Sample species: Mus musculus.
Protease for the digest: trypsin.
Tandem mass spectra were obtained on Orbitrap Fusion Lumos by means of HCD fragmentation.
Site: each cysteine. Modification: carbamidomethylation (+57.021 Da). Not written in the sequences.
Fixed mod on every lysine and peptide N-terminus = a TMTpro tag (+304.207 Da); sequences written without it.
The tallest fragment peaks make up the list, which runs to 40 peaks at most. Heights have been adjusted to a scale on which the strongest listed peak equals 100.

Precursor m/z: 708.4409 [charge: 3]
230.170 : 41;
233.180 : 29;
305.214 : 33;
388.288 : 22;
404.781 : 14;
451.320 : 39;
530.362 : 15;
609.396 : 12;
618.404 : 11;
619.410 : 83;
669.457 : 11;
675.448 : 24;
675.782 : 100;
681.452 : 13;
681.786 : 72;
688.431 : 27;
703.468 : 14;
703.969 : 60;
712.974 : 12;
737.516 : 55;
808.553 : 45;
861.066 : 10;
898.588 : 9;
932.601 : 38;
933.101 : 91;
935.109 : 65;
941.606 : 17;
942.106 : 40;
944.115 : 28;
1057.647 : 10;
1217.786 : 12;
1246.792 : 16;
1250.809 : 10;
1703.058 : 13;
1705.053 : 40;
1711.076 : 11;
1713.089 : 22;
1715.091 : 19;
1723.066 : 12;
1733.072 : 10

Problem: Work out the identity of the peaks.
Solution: 675.782 -> p-H3PO4+++, 619.410 -> y3, 703.969 -> b5-H3PO4++, 737.516 -> b1, 808.553 -> b2, 451.320 -> y1, 305.214 -> intact tag, 688.431 -> y4-H3PO4, 404.781 -> b2++, 1217.786 -> y6-H3PO4, 609.396 -> y6-H3PO4++, 669.457 -> b4++

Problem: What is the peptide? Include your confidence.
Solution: KAPKS(+79.97)PAK
Certainty: 0.99

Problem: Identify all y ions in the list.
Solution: y1 and y3.

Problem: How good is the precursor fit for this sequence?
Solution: Error in ppm: -0.6 (calculated m/z 708.4413).

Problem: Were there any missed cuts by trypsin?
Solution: The number of missed sites is 2: after K1 and K4.

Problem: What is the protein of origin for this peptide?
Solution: Histone H1.4 (H1-4, P43274), residues 183 to 190.